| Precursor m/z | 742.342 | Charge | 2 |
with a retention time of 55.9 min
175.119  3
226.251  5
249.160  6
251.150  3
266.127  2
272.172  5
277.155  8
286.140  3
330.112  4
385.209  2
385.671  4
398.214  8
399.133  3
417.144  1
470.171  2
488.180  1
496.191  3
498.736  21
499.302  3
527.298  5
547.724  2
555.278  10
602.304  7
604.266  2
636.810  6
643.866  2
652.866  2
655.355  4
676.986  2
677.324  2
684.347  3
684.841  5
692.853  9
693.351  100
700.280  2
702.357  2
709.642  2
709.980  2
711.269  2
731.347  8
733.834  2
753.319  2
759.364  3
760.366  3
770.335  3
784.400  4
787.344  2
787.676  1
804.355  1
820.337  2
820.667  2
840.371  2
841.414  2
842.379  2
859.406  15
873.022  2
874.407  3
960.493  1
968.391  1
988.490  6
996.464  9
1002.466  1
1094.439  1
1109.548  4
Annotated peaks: y1 at 175.12, a2 at 249.16, int(LH) at 251.15, int(HQ) at 266.13, b2 at 277.16, y4-H3PO4 at 398.21, y4 at 496.19, y9-H3PO4++ at 498.74, a4 at 499.30, b4 at 527.30, y9++ at 547.72, y10-H3PO4++ at 555.28, y6-H3PO4 at 602.30, y10++ at 604.27, y11-H3PO4++ at 636.81, b5 at 655.36, precursor-H3PO4++ at 693.35, y6 at 700.28, y7-H3PO4 at 731.35, b6 at 784.40, b7 at 841.41, y8-H3PO4 at 859.41, a8 at 960.49, b8 at 988.49, y9-H3PO4 at 996.46, y9 at 1094.44, y10-H3PO4 at 1109.55
First choice: IYLHQEGFPGS[+79.9663]R 99%
Modifications: phosphorylation on S11; Calculated monoisotopic mass: 1482.6657 Da; Matched intensity: 72%; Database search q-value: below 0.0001; Residues whose order the peaks leave open: I1-Y2, P9-S11

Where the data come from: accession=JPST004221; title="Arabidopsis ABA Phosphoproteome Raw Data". The sample is from Arabidopsis thaliana. Recorded for this sample: strain: Col-0; genotype: wild type; material: root; treatment: abscisic acid (ABA); dose: 50 µM; time: 0 min; extract: phosphopeptide enrichment (HAMMOC). Proteolysis: trypsin. Mass spectrometer Q Exactive, fragmentation HCD.